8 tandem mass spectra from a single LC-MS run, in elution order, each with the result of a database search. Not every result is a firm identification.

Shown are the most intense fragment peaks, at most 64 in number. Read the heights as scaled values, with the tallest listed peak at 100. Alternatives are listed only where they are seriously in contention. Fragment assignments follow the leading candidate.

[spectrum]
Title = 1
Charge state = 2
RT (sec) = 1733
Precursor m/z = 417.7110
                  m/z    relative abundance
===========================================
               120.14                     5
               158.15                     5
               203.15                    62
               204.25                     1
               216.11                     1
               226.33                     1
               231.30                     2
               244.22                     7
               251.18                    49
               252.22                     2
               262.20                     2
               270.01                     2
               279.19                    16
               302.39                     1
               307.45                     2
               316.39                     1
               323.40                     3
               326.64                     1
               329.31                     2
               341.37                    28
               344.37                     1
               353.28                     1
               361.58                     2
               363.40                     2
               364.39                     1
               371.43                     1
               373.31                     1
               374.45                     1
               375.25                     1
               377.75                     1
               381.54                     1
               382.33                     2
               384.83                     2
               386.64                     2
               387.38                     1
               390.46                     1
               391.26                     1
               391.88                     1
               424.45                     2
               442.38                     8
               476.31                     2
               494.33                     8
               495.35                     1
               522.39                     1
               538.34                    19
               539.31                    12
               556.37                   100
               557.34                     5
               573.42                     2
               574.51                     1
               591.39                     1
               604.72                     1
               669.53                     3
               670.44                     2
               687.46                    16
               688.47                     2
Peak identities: 244.22 y2; 341.37 y3; 442.38 y4; 556.37 y5; 687.46 y6; 279.19 b2; 494.33 b4; 323.40 y3-H2O; 538.34 y5-H2O; 669.53 y6-H2O; 476.31 b4-H2O; 573.42 b5-H2O; 251.18 a2; 495.35 b4 isotope; 557.34 y5 isotope
ID: FMNTPPK (99%)

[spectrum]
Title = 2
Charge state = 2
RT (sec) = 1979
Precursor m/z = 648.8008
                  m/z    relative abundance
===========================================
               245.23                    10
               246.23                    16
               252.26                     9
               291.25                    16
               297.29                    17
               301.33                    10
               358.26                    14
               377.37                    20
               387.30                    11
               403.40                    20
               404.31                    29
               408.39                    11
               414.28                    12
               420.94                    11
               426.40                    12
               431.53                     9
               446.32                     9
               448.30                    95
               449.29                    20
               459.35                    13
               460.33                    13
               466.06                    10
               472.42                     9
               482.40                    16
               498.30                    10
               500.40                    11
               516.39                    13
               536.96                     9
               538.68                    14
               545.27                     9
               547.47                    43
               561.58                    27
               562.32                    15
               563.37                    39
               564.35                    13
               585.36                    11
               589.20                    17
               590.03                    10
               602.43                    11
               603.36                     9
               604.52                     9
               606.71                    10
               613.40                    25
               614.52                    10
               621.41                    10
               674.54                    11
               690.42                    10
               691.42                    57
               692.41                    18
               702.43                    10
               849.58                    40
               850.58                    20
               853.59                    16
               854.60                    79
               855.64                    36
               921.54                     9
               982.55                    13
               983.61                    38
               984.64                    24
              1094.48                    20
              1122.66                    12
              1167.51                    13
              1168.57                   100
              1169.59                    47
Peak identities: 246.23 y2; 377.37 y3; 448.30 y4; 563.37 y5; 691.42 y6; 854.60 y7; 983.61 y8; 1168.57 y10; 849.58 b7; 1122.66 b10; 547.47 y9-H2O(2+); 297.29 b3-NH3; 449.29 y4 isotope; 564.35 y5 isotope; 692.41 y6 isotope; 850.58 b7 isotope; 855.64 y7 isotope; 984.64 y8 isotope; 1169.59 y10 isotope
ID: KGQEYQN[+0.9840]AMAR (95%)

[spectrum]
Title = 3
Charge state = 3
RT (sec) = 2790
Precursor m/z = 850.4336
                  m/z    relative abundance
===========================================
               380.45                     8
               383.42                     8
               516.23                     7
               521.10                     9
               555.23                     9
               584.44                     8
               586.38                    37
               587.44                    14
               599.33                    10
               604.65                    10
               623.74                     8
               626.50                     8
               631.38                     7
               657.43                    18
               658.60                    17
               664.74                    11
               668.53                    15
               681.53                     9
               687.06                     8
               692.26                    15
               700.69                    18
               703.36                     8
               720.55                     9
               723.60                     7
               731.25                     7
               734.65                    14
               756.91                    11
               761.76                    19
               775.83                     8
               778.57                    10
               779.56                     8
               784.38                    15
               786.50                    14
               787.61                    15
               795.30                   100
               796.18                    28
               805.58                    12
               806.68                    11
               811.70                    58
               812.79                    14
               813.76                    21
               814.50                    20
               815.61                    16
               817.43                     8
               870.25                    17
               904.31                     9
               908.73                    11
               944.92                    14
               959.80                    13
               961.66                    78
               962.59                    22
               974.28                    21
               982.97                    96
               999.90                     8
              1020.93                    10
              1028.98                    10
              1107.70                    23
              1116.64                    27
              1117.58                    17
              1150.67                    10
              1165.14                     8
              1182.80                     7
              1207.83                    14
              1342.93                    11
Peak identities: 586.38 y6; 657.43 y7; 811.70 y9; 1150.67 y13; 1207.83 y14; 604.65 y14(2+); 668.53 y15(2+); 795.30 y18(2+); 734.65 b8; 805.58 b9; 961.66 b11; 1342.93 b15; 700.69 b16(2+); 870.25 b20(2+); 982.97 b23(2+); 787.61 b9-H2O; 775.83 b18-H2O(2+); 908.73 y21(2+) or y10-NH3; 587.44 y6 isotope; 812.79 y9 isotope; 962.59 b11 isotope
ID: GSPGLHGQAGVPGVQGPAGNPGAPGIN[+0.9840]GK (75%)

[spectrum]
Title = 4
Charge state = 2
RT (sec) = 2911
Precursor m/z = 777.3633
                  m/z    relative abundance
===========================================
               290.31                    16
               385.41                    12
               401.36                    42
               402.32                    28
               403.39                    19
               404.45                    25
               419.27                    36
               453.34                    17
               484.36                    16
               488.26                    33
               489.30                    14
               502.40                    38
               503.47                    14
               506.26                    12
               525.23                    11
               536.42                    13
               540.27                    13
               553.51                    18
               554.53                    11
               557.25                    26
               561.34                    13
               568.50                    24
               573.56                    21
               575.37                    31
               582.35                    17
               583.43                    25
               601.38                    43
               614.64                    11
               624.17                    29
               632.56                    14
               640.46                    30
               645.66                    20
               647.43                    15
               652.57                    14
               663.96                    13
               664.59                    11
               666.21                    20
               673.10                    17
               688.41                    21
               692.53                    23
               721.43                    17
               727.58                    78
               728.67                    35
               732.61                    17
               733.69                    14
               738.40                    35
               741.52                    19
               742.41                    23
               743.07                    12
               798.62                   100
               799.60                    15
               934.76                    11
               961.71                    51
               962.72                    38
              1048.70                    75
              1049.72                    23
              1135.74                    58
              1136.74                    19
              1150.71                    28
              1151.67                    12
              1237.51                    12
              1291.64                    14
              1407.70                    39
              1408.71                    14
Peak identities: 404.45 y4; 503.47 y5; 640.46 y6; 727.58 y7; 798.62 y8; 961.71 y9; 1048.70 y10; 1135.74 y11; 568.50 y11(2+); 290.31 b2; 419.27 b3; 506.26 b4; 1150.71 b10; 1407.70 b13; 401.36 b3-H2O; 488.26 b4-H2O; 575.37 b5-H2O; 738.40 b6-H2O; 1291.64 b12-NH3; 728.67 y7 isotope; 799.60 y8 isotope; 962.72 y9 isotope; 1049.72 y10 isotope; 1136.74 y11 isotope; 1151.67 b10 isotope; 1408.71 b13 isotope
ID: [+27.9949]-FNESSYASHVSAVK (70%)

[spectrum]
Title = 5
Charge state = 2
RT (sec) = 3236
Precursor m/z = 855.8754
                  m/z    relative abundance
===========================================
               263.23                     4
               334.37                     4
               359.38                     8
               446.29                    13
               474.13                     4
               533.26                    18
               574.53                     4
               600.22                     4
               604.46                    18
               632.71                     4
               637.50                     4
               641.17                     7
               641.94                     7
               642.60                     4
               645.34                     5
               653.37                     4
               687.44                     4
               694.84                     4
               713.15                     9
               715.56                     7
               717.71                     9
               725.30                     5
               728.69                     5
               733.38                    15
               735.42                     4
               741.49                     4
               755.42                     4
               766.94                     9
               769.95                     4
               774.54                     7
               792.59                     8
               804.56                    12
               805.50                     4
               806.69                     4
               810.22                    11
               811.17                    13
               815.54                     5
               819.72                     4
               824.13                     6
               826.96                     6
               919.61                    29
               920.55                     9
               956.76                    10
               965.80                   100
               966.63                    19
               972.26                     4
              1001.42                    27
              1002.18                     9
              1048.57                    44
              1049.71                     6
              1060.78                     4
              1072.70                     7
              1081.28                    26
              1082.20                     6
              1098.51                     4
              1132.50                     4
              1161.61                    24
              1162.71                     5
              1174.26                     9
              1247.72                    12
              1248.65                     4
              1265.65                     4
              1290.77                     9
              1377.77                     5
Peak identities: 359.38 y3; 446.29 y4; 533.26 y5; 604.46 y6; 733.38 y7; 804.56 y8; 919.61 y9; 1048.57 y10; 1161.61 y11; 1290.77 y12; 1377.77 y13; 263.23 b2; 334.37 b3; 792.59 b7; 1265.65 b12; 715.56 y7-H2O; 645.34 b6-H2O; 774.54 b7-H2O; 1247.72 b12-H2O; 805.50 y8 isotope; 920.55 y9 isotope; 1049.71 y10 isotope; 1162.71 y11 isotope; 1248.65 b12-H2O isotope
ID: FDASELEDAT[+27.9949]ASSPSR (70%); FDASELEDATAS[+27.9949]SPSR (20%)
These differ only in where the modification sits.

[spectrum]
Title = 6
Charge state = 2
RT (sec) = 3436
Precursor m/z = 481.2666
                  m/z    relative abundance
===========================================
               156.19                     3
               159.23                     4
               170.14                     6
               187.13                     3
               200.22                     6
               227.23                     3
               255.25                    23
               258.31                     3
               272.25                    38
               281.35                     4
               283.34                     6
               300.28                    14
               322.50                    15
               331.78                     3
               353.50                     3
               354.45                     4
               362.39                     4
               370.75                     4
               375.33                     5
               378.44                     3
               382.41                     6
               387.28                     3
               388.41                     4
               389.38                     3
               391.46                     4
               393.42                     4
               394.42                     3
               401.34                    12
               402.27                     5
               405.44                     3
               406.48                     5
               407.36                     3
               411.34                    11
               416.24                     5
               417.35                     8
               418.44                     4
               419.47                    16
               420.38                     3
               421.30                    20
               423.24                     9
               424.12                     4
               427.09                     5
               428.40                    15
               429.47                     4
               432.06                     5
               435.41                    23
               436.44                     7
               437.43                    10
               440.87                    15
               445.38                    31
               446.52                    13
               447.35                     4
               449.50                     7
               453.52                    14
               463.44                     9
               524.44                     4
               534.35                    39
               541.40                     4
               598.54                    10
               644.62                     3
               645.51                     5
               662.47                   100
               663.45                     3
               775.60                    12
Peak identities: 421.30 y3; 534.35 y4; 662.47 y5; 775.60 y6; 300.28 b2; 428.40 b3; 541.40 b4; 645.51 y5-NH3; 411.34 b3-NH3; 524.44 b4-NH3; 272.25 a2; 429.47 b3 isotope; 663.45 y5 isotope
ID: WLQLVM[+15.9949]R (99%)

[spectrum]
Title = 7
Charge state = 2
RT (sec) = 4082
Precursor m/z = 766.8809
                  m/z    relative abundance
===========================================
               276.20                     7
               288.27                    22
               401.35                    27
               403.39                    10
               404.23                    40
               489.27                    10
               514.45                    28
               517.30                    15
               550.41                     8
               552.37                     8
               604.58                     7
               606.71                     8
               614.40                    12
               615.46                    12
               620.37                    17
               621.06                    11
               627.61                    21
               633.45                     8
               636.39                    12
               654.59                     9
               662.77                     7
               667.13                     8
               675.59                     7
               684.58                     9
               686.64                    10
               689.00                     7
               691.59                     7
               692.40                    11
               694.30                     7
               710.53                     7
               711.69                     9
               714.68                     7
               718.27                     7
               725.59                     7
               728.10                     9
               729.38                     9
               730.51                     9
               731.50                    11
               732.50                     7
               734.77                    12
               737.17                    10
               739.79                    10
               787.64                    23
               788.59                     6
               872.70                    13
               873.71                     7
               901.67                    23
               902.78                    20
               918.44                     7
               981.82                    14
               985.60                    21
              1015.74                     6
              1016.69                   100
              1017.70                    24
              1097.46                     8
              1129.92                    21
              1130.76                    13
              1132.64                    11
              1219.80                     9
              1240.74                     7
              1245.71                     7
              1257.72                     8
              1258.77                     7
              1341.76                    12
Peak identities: 288.27 y2; 401.35 y3; 514.45 y4; 627.61 y5; 787.64 y6; 901.67 y7; 1016.69 y8; 1257.72 y10; 276.20 b2; 404.23 b3; 517.30 b4; 1132.64 b9; 1245.71 b10; 1240.74 y10-NH3; 614.40 b5-H2O; 729.38 b6-NH3; 1341.76 b11-NH3; 489.27 a4; 788.59 y6 isotope; 1017.70 y8 isotope; 1258.77 y10 isotope
ID: C[+57.0215]DQIN[+0.9840]NC[+57.0215]LLLLR (60%); C[+57.0215]DQINN[+0.9840]C[+57.0215]LLLLR (40%)
These differ only in where the modification sits.

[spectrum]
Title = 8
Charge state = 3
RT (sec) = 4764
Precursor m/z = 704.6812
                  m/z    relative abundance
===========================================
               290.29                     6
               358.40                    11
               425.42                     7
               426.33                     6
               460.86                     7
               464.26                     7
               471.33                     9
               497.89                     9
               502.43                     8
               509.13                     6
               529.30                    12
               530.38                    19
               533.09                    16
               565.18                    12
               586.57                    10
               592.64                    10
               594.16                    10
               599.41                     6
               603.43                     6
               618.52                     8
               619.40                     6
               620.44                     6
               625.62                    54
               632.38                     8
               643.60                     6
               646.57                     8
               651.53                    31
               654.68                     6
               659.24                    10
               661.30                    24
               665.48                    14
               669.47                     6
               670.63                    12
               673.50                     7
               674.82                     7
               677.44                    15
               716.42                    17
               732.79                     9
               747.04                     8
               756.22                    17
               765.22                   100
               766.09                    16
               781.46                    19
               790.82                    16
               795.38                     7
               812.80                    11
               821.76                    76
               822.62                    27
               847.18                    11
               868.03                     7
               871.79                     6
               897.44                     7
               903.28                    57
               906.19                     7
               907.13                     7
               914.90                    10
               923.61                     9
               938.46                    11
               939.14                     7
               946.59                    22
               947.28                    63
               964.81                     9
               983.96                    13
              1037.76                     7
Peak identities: 533.09 y5; 646.57 y6; 586.57 y10(2+); 765.22 y13(2+); 821.76 y14(2+); 903.28 y15(2+); 946.59 y16(2+); 790.82 b13(2+); 847.18 b14(2+); 983.96 b17(2+); 781.46 b13-H2O(2+); 471.33 b4 or b8(2+)
ID: GYSYLVEELHM[+15.9949]QLLSN[+0.9840]AK (85%)

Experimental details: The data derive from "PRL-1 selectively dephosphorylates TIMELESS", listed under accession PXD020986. This sample is of Drosophila melanogaster origin. Sample conditions: strain: S2; material: cells, immunoprecipitated gel band. The peptides come from proteins digested with trypsin. MS2 spectra: CID, acquired on LTQ Orbitrap Elite. Fragment m/z values are accurate only to about 0.5.